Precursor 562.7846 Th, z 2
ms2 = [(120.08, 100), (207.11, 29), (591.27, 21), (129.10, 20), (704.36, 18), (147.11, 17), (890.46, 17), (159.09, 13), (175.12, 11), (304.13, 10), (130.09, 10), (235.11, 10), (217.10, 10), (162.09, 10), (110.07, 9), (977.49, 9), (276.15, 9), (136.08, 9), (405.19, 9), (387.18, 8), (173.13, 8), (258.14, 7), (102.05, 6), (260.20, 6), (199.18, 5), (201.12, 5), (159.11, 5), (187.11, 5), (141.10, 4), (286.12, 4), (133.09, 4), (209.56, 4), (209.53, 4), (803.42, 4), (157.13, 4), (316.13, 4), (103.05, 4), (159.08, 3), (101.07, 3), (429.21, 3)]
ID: FSSVLWEEK
Match confidence: 0.99
Modified residues: none; Mass error: -0.3 ppm; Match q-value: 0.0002; Species: Mus musculus; Measured neutral mass: 1123.555 Da
Fragment ions: 102.05 -> E immonium; 120.08 -> F immonium; 129.10 -> y1-H2O; 130.09 -> y1-NH3; 147.11 -> y1; 159.09 -> W immonium; 159.11 -> int SV-CO; 187.11 -> int SV; 207.11 -> a2; 217.10 -> b2-H2O; 235.11 -> b2; 258.14 -> y2-H2O; 276.15 -> y2; 304.13 -> b3-H2O; 316.13 -> int WE; 387.18 -> y3-H2O; 405.19 -> y3; 429.21 -> int LWE; 591.27 -> y4; 704.36 -> y5; 803.42 -> y6; 890.46 -> y7; 977.49 -> y8

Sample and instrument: Sample organism: Mus musculus. The study seeks proteins that bind CHCHD2 in liver cells. Human CHCHD2 was overexpressed in primary mouse hepatocytes by adenovirus, and lysates were immunoprecipitated with an anti-CHCHD2 antibody or with rabbit IgG as a control. Bound proteins were identified by proteomics. Recorded for this sample: material: primary hepatocytes; genotype: overexpression of human CHCHD2 (adenovirus); extract: co-immunoprecipitation eluate. Protease: trypsin. MS instrument: Q Exactive HF.